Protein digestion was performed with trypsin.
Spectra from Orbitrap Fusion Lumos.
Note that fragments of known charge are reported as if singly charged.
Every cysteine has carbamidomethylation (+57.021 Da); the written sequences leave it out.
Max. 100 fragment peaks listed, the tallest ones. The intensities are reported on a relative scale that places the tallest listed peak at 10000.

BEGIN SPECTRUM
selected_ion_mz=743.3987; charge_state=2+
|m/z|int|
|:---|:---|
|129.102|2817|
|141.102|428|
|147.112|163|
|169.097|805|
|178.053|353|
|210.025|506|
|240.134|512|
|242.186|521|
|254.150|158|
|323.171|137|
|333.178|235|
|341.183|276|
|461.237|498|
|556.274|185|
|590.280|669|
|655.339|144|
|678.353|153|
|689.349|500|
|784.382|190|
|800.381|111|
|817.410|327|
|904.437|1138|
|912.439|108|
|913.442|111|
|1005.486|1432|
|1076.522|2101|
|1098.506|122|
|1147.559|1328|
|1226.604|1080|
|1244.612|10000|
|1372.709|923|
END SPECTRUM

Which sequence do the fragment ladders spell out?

Precursor m/z = 743.3987, charge = 2+, neutral mass = 1484.783 Da.

The y-ion series, read from the C-terminus, with a start of 19.018 (water plus a proton):
y1 147.112: +128.094 = K
y ion 333.178: +186.066 = possibly W, or A + D, or E + G (order not shown)
y ion 461.237: +128.059 = possibly Q, or A + G (order not shown)
y ion 590.280: +129.043 = E
y ion 689.349: +99.069 = V
y ion 817.410: +128.061 = Q
y ion 904.437: +87.027 = S
y ion 1005.486: +101.049 = T
y ion 1076.522: +71.036 = A
y ion 1147.559: +71.037 = A
y ion 1244.612: +97.053 = P
y ion 1372.709: +128.097 = K
Final y -> MH+: 113.08 = L/I

Reading, N- to C-terminus: LKPAATSQVE<128.059><186.066>K (unresolved stretches are given as masses). Read L as L or I.

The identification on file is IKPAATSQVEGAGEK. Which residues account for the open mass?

Gap 128.059 -> GA (128.059)
Gap 186.066 -> GE (186.064)
Its calculated mass is 1484.783 Da, and the precursor gives 1484.783.

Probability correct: 99%
Peak assignments:
129.102 → y1-H2O
141.102 → int PA-CO
147.112 → y1
169.097 → int PA
240.134 → int PAA
242.186 → b2
333.178 → y3
341.183 → int PAAT
461.237 → y5
556.274 → int PAATSQ
590.280 → y6
689.349 → y7
800.381 → y8-NH3
817.410 → y8
904.437 → y9
1005.486 → y10
1076.522 → y11
1147.559 → y12
1226.604 → y13-H2O
1244.612 → y13
1372.709 → y14